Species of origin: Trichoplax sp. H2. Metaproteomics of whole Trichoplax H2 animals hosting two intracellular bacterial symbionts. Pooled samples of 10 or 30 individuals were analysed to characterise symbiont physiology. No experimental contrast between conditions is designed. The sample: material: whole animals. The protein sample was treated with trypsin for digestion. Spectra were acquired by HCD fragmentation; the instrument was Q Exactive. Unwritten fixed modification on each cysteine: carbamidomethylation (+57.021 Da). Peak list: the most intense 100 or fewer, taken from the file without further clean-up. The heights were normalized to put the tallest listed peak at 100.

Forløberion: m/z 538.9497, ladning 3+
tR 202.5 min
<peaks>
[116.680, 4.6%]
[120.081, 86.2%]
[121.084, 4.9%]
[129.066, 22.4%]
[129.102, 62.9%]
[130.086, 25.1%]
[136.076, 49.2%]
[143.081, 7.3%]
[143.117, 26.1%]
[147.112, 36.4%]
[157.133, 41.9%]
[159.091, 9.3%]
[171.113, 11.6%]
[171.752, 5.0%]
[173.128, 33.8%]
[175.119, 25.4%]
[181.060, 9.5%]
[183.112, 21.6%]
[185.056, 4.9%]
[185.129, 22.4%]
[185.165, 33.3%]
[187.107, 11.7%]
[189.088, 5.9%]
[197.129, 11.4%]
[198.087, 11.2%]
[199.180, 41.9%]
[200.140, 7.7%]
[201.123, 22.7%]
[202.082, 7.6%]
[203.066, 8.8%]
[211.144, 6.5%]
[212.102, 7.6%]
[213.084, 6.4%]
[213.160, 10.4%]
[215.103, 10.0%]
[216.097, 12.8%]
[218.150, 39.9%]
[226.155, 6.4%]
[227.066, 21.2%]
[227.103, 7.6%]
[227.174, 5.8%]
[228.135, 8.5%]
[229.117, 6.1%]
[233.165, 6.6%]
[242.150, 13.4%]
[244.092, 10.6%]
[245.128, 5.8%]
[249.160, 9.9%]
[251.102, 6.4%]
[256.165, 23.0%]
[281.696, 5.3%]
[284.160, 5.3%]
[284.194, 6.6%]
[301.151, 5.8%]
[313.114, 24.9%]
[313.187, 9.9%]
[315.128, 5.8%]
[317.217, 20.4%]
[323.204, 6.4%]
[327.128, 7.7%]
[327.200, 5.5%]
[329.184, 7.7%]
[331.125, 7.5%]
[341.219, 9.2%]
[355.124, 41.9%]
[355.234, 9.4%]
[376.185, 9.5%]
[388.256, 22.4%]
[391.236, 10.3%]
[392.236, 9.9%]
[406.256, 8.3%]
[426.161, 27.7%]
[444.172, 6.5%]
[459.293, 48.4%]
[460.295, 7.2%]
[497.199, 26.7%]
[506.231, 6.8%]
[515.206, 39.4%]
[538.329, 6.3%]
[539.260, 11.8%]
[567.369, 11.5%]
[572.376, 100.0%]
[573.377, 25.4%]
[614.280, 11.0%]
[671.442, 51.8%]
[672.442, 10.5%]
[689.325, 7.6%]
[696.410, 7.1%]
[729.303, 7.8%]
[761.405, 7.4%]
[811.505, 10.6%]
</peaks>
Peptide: EDQAAVDSQVIAAVAK (prob. 99%)
Mods: none
Elemental formula: C68H115N19O26
Matched intensity: 49%
Neutral mass: 1613.827 Da
What each peak is: {"147.11": "y1", "218.15": "y2", "317.22": "y3", "388.26": "y4", "459.29": "y5", "572.38": "y6", "671.44": "y7", "444.17": "b4", "515.21": "b5", "614.28": "b6", "729.30": "b7", "129.10": "y1-H2O", "130.09": "y1-NH3", "200.14": "y2-H2O", "201.12": "y2-NH3", "227.07": "b2-H2O", "355.12": "b3-H2O", "426.16": "b4-H2O", "497.20": "b5-H2O", "242.15": "int AAV", "256.17": "int IAA", "284.19": "int VIA", "313.11": "int DSQ-H2O", "313.19": "int AAVA", "315.13": "int DQA", "331.13": "int DSQ", "341.22": "int QVI", "355.23": "int VIAA", "460.30": "y5 M+1", "573.38": "y6 M+1", "672.44": "y7 M+1"}